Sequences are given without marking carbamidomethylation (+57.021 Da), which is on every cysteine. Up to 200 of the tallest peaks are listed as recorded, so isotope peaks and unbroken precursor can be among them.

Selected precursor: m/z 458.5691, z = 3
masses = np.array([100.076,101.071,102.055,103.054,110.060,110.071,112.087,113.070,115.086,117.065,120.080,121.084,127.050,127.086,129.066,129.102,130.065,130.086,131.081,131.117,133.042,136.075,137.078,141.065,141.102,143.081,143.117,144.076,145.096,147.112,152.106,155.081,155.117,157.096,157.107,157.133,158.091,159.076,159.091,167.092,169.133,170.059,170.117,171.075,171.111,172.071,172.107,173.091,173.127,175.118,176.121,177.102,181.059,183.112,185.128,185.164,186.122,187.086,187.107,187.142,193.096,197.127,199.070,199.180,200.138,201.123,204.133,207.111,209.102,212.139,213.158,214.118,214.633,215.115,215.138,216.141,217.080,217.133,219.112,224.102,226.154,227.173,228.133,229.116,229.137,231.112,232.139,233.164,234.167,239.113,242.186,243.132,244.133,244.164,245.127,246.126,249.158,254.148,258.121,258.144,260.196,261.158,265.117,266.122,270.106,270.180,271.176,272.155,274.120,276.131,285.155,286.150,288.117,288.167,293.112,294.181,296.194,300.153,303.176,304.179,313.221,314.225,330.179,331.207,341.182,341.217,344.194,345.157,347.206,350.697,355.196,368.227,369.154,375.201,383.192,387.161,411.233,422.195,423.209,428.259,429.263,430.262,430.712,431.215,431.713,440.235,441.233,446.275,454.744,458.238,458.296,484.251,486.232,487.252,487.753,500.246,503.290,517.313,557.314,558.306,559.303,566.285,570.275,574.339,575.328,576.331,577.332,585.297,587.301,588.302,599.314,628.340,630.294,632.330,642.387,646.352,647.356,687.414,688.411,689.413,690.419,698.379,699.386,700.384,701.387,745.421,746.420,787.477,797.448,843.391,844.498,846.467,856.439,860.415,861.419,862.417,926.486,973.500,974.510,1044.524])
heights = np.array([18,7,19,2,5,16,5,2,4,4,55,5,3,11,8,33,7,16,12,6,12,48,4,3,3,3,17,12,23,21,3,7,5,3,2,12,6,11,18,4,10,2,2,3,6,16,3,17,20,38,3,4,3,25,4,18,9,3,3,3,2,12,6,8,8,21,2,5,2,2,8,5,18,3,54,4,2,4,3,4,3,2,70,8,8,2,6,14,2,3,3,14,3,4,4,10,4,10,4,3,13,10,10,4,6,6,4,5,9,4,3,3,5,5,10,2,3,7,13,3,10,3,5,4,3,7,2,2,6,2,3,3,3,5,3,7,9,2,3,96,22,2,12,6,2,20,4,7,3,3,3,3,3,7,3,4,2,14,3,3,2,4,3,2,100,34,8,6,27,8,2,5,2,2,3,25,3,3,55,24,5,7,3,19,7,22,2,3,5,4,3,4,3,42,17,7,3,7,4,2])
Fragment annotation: y1 +R 175.118, y2 +Q 303.176, y3 +H 440.235, y4 +F 587.301, y5 +L 700.384, y5 2+ 350.697, y6 +C 860.415, y6 2+ 430.712, y7 +I 973.500, y7 2+ 487.252, y8 +A 1044.524, y9 2+ +S 566.285, b2 +LE 243.132, y1-H2O 157.107, y1-NH3 158.091, y2-NH3 286.150, y3-NH3 423.209, y4-NH3 570.275, y6-NH3 843.391, y6-NH3 2+ 422.195, b4-H2O 383.192, a2 215.138, int. ESA-H2O 270.106, int. ESA 288.117, int. AIC 345.157, int. AICL 458.238, imm(Q) 101.071, imm(E) 102.055, imm(H) 110.071, imm(R-NH3) 112.087, imm(F) 120.080, imm(C(cam)) 133.042, imm(F) M+1 121.084, y1 M+1 176.121, a2 M+1 216.141, b2 M+1 244.133, y2 M+1 304.179, y6 2+ M+1 431.215, y6 2+ M+2 431.713, y7 2+ M+1 487.753, y4 M+1 588.302, y5 M+1 701.387, y6 M+1 861.419, y6 M+2 862.417, y7 M+1 974.510
Proposed peptide: LESAICLFHQR
Estimated confidence: very strong
Calculated mass: 1372.6922 Da | Precursor error: -4.9 ppm | Neutral mass: 1372.685 Da | Order not shown by the fragments: L1-E2
Probably co-isolated: AGVIFPVGR (2+, m/z 458.27): b2 129.066, b3 228.133, y2 232.139, y3 331.207, b4 341.217, y4 428.259, y5 575.328, y6 688.411, y7 787.477, y8 844.498

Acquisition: Proteolysis was carried out with trypsin. Mass spectrometer: Q Exactive HF. Fragmentation method: HCD.